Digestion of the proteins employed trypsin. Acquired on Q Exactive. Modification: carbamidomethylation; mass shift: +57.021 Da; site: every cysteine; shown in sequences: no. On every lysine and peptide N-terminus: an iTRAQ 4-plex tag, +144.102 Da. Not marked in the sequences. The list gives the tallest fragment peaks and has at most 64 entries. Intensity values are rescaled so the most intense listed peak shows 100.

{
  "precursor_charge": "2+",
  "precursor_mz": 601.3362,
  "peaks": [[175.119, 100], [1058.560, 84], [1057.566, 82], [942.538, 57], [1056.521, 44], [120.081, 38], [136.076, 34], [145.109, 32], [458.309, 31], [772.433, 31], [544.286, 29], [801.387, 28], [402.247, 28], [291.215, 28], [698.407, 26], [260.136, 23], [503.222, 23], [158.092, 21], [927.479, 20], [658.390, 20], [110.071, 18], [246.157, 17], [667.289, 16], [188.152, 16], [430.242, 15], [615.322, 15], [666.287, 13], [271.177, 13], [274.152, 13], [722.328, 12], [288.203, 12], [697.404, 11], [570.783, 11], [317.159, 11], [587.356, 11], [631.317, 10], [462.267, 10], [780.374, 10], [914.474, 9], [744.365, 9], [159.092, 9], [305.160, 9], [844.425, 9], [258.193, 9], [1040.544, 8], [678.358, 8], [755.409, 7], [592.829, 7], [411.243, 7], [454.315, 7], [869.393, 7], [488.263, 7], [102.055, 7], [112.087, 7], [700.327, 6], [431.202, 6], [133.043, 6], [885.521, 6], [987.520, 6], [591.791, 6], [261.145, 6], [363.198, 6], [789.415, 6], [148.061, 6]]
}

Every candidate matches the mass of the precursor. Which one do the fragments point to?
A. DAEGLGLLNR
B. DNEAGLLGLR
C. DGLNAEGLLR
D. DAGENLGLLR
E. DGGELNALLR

Choose C, DGLNAEGLLR.

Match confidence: 0.99
What each peak is: 102.055: imm. E, 112.087: imm. R-NH3, 145.109: tag ion, 158.092: y1-NH3, 175.119: y1, 260.136: b1, 271.177: y2-NH3, 288.203: y2, 317.159: b2, 402.247: a3, 430.242: b3, 458.309: y4, 544.286: b4, 587.356: y5, 592.829: p-NH3++, 615.322: b5, 658.390: y6, 744.365: b6, 755.409: y7-NH3, 772.433: y7, 801.387: b7, 885.521: y8, 914.474: b8, 942.538: y9